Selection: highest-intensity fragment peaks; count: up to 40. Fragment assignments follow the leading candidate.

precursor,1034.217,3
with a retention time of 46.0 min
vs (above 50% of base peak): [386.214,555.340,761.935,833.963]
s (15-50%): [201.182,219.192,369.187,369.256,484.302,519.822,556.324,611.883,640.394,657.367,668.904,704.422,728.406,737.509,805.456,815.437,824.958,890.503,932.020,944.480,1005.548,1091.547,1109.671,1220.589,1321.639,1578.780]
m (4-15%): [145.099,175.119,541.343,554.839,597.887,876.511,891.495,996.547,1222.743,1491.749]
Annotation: 175.12 (y1) | 386.21 (y3) | 556.32 (y5) | 657.37 (y6) | 728.41 (y7) | 815.44 (y8) | 944.48 (y9) | 1091.55 (y10) | 1220.59 (y11) | 1321.64 (y12) | 1491.75 (y14) | 1578.78 (y15) | 737.51 (b1) | 369.26 (b1²⁺) | 484.30 (b3²⁺) | 519.82 (b4²⁺) | 1109.67 (b5) | 555.34 (b5²⁺) | 611.88 (b6²⁺) | 640.39 (b7²⁺) | 668.90 (b8²⁺) | 704.42 (b9²⁺) | 761.94 (b10²⁺) | 805.46 (b11²⁺) | 833.96 (b12²⁺) | 890.50 (b13²⁺) | 1005.55 (b15²⁺) | 369.19 (y3-NH3) | 824.96 (b12-H2O²⁺) | 932.02 (b14-H2O²⁺) | 996.55 (b15-H2O²⁺)
Matches:
- (+304.21)-K(+304.21)TEAALGGADSGLTEFESATGIPNR, probability 99%
Mods: an iTRAQ 8-plex tag on the N-terminus and an iTRAQ 8-plex tag on K1
Elemental formula: C119[13C]14H218N36[15N]2O46
Matched intensity: 87%
Bonds covered: 21 of 24
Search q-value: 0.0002
Observed mass: 3099.629 Da

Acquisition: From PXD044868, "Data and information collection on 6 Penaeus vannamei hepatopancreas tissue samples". The sample is from Penaeus vannamei. Experimental condition: material: hepatopancreas; treatment: white spot syndrome virus infection; time: 12 h post infection. Digest: trypsin. Instrument | Q Exactive HF.